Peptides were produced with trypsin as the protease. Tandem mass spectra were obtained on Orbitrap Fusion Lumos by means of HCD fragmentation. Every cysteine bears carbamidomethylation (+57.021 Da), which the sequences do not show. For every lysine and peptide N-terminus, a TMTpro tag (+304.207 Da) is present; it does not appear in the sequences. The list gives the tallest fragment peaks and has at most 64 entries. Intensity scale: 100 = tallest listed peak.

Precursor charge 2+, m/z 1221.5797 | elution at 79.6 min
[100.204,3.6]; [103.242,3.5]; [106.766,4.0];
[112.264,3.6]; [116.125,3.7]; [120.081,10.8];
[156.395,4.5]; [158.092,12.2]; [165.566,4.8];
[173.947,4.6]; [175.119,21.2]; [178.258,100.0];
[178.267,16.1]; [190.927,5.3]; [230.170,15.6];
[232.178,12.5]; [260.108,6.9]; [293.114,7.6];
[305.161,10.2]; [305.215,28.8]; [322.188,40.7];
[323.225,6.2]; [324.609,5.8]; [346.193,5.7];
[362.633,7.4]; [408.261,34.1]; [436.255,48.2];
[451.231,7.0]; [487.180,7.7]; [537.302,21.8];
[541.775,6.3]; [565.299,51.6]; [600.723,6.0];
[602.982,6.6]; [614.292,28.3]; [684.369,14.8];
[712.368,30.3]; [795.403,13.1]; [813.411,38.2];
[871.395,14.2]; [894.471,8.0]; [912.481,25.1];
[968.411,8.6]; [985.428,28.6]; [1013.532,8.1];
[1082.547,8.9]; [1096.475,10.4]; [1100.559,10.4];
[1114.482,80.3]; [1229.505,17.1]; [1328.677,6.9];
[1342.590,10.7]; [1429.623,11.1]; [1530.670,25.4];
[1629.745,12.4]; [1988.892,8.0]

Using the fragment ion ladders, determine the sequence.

Neutral mass 2441.145 Da (precursor m/z 1221.5797, 2+).

y series (read from the C-terminus; start 19.018, water plus a proton):
y1 175.119: +156.101 = R
y2 322.188: +147.069 = F
y3 451.231: +129.043 = E
y4 614.292: +163.061 = Y
y6 871.395: +257.103 = a gap that fits A + W, or C(+57.02) + P, or E + Q (order open)
y7 985.428: +114.033 = N
y8 1114.482: +129.054 = E
y9 1229.505: +115.023 = D
y10 1342.590: +113.085 = L/I
y11 1429.623: +87.033 = S
y12 1530.670: +101.047 = T
y13 1629.745: +99.075 = V
MH+ minus the last y ion: 812.41 = a stretch of undetermined residues

Reading the b ions from the N-terminus, with a proton (1.007) as the start:
b1 436.255: +435.248 = M with the terminal +304.21
b2 565.299: +129.044 = E
b3 712.368: +147.069 = F
b4 813.411: +101.043 = T
b5 912.481: +99.070 = V
b6 1013.532: +101.051 = T
b7 1100.559: +87.027 = S
b9 1328.677: +228.118 = a gap that fits D + L/I, or E + V (order open)

Reading, N- to C-terminus: MEFTVTSLDEN<257.103>YEFR (unresolved stretches are given as masses). Mass does not tell L from I, so L stands for either.

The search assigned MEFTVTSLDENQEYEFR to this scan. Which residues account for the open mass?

QE weighs 257.101, for the gap of 257.103.
Its calculated mass is 2441.138 Da, and the precursor gives 2441.145.

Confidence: 99%
Ions assigned: 175.119 [y1], 322.188 [y2], 451.231 [y3], 614.292 [y4], 871.395 [y6], 985.428 [y7], 1114.482 [y8], 1229.505 [y9], 1342.590 [y10], 1429.623 [y11], 1530.670 [y12], 1629.745 [y13], 436.255 [b1], 565.299 [b2], 712.368 [b3], 813.411 [b4], 912.481 [b5], 1013.532 [b6], 1100.559 [b7], 1328.677 [b9], 158.092 [y1-NH3], 305.161 [y2-NH3], 968.411 [y7-NH3], 1096.475 [y8-H2O], 1988.892 [y16-H2O], 795.403 [b4-H2O], 894.471 [b5-H2O], 1082.547 [b7-H2O], 408.261 [a1], 537.302 [a2], 684.369 [a3], 293.114 [int. EY], 487.180 [int. DENQ], 120.081 [immonium F], 305.215 [tag ion]